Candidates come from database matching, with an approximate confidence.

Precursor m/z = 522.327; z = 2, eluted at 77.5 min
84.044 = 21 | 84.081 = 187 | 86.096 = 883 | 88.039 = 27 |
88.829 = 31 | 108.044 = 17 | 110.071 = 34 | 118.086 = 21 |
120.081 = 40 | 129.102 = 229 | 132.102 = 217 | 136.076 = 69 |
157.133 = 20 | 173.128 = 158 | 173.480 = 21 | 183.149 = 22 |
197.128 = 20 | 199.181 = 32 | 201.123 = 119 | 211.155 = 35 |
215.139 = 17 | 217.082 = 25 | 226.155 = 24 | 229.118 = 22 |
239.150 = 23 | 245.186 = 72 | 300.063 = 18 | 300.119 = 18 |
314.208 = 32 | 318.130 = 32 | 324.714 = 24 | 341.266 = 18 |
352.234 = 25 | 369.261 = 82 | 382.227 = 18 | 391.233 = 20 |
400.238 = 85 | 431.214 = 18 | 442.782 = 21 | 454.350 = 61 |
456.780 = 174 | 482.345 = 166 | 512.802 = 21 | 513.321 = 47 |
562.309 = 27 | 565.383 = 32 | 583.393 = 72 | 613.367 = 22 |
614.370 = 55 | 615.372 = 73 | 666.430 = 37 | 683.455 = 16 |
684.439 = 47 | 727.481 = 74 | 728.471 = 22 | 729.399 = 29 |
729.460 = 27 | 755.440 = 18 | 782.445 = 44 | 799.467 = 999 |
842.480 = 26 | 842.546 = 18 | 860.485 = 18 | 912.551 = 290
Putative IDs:
  RVLITTDLL 0.99
Monoisotopic mass: 1042.6386 Da; Share of listed intensity explained: 71%; Bond coverage: 6 of 8; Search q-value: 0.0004
Matched peaks: 86.096 L/I immonium, 88.039 D immonium, 132.102 y1, 197.128 int(IT-H2O), 201.123 int(DL-CO), 215.139 int(IT), 217.082 int(TD), 229.118 int(DL), 239.150 b2-NH3, 245.186 y2, 300.119 int(TTD-H2O), 318.130 int(TTD), 341.266 a3, 352.234 b3-NH3, 369.261 b3, 391.233 b7-H2O^2, 400.238 b7^2, 431.214 int(ITTD), 454.350 a4, 456.780 b8^2, 482.345 b4, 513.321 p-H2O^2, 562.309 y5, 565.383 b5-H2O, 583.393 b5, 666.430 b6-H2O, 684.439 b6, 782.445 b7-NH3, 799.467 b7, 912.551 b8

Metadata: organism=Homo sapiens. Experimental condition: run type: fraction series; strain: SK-N-MC expressing HLA-A*02:01; material: cells; health: Ewing sarcoma; treatment: interferon gamma; dose: 100 IU/mL; time: 24 h; extract: HLA class I peptides (bb7.2 immunoprecipitation); fraction: 8. No protease was used to prepare these peptides. Measured on Orbitrap Fusion (HCD).